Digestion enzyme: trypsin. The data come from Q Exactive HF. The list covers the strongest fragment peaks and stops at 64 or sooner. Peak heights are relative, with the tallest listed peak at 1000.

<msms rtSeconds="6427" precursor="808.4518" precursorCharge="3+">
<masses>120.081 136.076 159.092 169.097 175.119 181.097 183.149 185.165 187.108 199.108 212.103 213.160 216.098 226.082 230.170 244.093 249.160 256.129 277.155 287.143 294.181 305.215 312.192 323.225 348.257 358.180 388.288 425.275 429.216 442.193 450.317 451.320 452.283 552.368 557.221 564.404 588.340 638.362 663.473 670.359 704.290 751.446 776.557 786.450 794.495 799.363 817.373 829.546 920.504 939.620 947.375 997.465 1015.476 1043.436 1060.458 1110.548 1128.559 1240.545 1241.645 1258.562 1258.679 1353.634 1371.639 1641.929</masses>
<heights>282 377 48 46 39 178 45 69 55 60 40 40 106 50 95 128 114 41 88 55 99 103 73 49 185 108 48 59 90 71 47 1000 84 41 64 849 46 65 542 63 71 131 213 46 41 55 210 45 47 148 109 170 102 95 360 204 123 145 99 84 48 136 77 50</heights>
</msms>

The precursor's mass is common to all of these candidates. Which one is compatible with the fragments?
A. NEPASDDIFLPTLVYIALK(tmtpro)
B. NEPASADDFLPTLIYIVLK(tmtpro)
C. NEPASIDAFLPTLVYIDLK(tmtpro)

The answer is NEPASADDFLPTLIYIVLK(tmtpro), option B. The number of matched b and y ions is 3 for A, 10 for B and 3 for C.

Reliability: 99%
Assigned peaks: 120.081 = imm. F; 136.076 = imm. Y; 169.097 = internal PA; 181.097 = internal PT-H2O; 185.165 = internal IV-CO; 199.108 = internal PT; 213.160 = internal IV; 216.098 = a2; 226.082 = b2-H2O; 244.093 = b2; 249.160 = internal IY-CO; 256.129 = internal PAS; 277.155 = internal IY; 294.181 = internal LPT-H2O; 305.215 = cleaved tag; 312.192 = internal LPT; 425.275 = internal LPTL; 442.193 = internal PASAD; 451.320 = y1; 557.221 = internal PASADD; 564.404 = y2; 588.340 = internal PTLIY; 663.473 = y3; 776.557 = y4; 939.620 = y5; 947.375 = b9; 1043.436 = b10-NH3; 1060.458 = b10; 1240.545 = b12-H2O; 1258.562 = b12; 1353.634 = b13-H2O; 1371.639 = b13